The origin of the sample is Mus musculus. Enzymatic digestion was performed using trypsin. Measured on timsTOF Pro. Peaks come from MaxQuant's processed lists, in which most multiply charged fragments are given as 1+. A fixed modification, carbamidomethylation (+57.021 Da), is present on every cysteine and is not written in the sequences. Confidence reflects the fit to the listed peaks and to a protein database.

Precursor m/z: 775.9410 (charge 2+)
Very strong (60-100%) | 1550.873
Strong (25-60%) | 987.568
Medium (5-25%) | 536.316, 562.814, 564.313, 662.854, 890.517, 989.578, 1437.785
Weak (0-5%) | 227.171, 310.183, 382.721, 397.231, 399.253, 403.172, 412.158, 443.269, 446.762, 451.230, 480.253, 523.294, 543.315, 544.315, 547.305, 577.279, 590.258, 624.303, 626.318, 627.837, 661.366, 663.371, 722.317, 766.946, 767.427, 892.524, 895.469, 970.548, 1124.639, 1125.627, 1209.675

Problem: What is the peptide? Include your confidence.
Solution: LLAEHPPHLTPGIR
Estimated probability: 99%

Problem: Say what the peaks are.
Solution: 227.171 b2 | 397.231 y7^2+ | 451.230 internal LAEH | 536.316 a5 | 543.315 y5 | 562.814 y10^2+ | 564.313 b5 | 661.366 b6 | 662.854 y12^2+ | 766.946 precursor-18^2+ | 767.427 precursor-17^2+ | 890.517 y8 | 895.469 b8 | 970.548 y9-17 | 987.568 y9 | 1124.639 y10 | 1437.785 y13 | 1550.873 precursor

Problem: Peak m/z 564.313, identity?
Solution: m/z 564.313 is due to b5, that is, the first 5 residues (LLAEH), charge 1+.

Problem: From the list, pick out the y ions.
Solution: y5, y7, y8, y9, y10, y12 and y13.

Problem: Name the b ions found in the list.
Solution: b2, b5, b6 and b8.